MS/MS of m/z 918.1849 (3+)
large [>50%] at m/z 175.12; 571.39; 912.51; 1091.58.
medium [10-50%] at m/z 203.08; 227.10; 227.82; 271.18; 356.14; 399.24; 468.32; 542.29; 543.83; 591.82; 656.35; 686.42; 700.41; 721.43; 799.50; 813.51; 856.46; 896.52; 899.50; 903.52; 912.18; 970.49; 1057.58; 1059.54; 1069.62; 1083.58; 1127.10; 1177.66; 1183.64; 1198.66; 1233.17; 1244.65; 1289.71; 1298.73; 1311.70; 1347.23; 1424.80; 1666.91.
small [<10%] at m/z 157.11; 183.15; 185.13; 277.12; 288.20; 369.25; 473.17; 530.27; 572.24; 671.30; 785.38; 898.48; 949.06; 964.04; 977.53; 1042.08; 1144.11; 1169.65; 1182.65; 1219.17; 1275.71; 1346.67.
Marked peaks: 175.12 y1+, 288.20 y2+, 571.39 y5+, 686.42 y6+, 799.50 y7+, 543.83 y9++, 721.43 y12++, 949.06 y16++, 1042.08 y18++, 1177.66 y21++, 1298.73 y23++, 399.24 b3+, 856.46 b8+, 970.49 b9+, 1083.58 b10+, 542.29 b10++, 1182.65 b11+, 591.82 b11++, 1311.70 b12+, 656.35 b12++, 1666.91 b15+, 977.53 b17++, 1091.58 b19++, 1127.10 b20++, 1183.64 b21++, 1233.17 b22++, 1289.71 b23++, 157.11 y1-H2O+, 271.18 y2-NH3+, 1069.62 y9-NH3+, 1198.66 y10-NH3+, 912.18 precursor-H2O+++, 912.51 precursor-NH3+++, 185.13 AL internal, 530.27 LEMR internal
Putative IDs:
  RLEGLTGENLVELLEMRLDALVLR, high
Modifications: none
Mass error: +0.4 ppm
Bond coverage: 16 of 23
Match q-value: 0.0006
Order not shown by the fragments: L2-E3, G4-T6, G7-E8, L13-E15, M16-R17

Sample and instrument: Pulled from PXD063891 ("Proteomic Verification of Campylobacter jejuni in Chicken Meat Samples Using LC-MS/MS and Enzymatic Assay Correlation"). Experimental condition: material: bacterial colonies isolated from retail chicken meat; medium: selective agar, microaerobic, 37 °C; extract: whole-cell lysate, in-gel trypsin digest. The proteins underwent trypsin digestion. Acquired on Orbitrap Exploris 240.